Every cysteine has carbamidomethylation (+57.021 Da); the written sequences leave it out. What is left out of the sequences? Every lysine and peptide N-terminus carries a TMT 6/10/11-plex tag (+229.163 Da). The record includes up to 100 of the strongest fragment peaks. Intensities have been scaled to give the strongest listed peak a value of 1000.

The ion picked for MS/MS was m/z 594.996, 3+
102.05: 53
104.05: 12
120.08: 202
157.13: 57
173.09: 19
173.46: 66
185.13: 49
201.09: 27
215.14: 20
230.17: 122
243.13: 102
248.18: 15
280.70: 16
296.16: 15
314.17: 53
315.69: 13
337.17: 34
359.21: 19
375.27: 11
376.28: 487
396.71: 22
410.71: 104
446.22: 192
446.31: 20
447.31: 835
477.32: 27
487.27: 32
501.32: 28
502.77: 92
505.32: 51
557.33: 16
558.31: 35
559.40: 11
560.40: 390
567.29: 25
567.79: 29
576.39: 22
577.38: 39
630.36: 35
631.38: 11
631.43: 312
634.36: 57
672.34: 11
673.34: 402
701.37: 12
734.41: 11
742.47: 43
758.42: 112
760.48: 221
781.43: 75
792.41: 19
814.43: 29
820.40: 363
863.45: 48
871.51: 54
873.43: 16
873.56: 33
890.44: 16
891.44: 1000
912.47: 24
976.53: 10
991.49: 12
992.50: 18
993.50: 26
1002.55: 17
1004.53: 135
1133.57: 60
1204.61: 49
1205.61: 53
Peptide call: ATVEQLMFEEK
Confidence: 0.99
Not ruled out: none
Modified residues: only the fixed ones; Theoretical neutral mass: 1781.9639 Da; Cleavages seen: 8 of 10; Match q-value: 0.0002; Measured neutral mass: 1781.966 Da; Residues whose order the peaks leave open: A1-V3
Peak annotations:
102.05 E immonium
104.05 M immonium
120.08 F immonium
230.17 whole tag
376.28 y1
501.32 b3
505.32 y2
630.36 b4
634.36 y3
758.42 b5
781.43 y4
871.51 b6
912.47 y5
1002.55 b7

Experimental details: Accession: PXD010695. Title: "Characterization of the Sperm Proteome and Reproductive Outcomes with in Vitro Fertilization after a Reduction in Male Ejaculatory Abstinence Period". Species of origin: Homo sapiens. Experimental condition: material: sperm from semen; clinical group: normal. Digestion of the proteins employed trypsin. Fragmentation by HCD; spectra measured on Orbitrap Fusion.